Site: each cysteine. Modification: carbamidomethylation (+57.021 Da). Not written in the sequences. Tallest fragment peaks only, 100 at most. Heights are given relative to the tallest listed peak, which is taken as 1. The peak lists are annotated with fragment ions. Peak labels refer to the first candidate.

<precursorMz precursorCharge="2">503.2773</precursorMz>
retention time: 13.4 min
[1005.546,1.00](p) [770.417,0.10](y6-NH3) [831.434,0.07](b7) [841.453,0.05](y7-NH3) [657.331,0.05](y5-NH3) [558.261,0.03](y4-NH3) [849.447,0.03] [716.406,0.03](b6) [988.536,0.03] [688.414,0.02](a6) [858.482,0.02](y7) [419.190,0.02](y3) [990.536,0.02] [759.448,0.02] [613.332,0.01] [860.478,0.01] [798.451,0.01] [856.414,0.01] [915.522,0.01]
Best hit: FALVREDR - firm, 99%
Modifications: none | Elemental formula: C44H72N14O13 | Intensity explained: 91% | Backbone bonds with an ion: 4 of 7 | Protein match: Alpha-1B-glycoprotein (A1BG, P04217) | Protein's organism: Homo sapiens | Measured neutral mass: 1004.540 Da

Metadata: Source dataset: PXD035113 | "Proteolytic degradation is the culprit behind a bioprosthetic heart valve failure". The sample was sourced from Homo sapiens. Digest: trypsin. Spectra were acquired on maXis.